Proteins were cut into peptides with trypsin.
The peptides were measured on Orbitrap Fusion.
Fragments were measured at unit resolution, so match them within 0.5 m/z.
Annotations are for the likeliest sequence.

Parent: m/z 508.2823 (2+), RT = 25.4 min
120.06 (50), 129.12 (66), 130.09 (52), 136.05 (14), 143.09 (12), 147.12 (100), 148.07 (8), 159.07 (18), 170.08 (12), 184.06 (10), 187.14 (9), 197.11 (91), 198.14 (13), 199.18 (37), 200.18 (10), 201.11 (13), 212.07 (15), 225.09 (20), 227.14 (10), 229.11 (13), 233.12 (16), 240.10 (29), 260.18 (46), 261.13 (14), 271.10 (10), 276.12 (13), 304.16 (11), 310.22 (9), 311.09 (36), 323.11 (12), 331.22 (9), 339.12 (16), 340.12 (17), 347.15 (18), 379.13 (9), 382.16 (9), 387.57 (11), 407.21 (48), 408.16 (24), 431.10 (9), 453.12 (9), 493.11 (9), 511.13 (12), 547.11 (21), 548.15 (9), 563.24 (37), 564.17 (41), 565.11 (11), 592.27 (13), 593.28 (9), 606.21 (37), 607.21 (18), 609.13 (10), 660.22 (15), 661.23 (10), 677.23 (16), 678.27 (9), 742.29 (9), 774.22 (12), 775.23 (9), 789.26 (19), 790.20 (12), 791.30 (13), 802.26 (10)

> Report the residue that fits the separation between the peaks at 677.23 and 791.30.
Measured gap 114.07 versus residue mass 114.04: a match to asparagine (N).

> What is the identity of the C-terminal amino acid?
Lysine (K).

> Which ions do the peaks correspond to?
y1 = 147.12, a2 = 197.11, y1-H2O = 129.12, F immonium = 120.06, y3 = 407.21, y2 = 260.18, y5 = 563.24, a3 = 311.09, b2 = 225.09, y6 = 677.23, b3 = 339.12, b6-NH3 = 592.27, y7 = 791.30, y6 isotope = 678.27, b4 = 453.12

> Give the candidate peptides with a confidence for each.
1. [Gln->pyro-Glu]-QINNGVFIK (prob. 99%)

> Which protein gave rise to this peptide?
Large ribosomal subunit protein uL30 (RpL7, P32100, Drosophila melanogaster), residues 119 to 127.

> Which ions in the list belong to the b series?
b2, b3 and b4.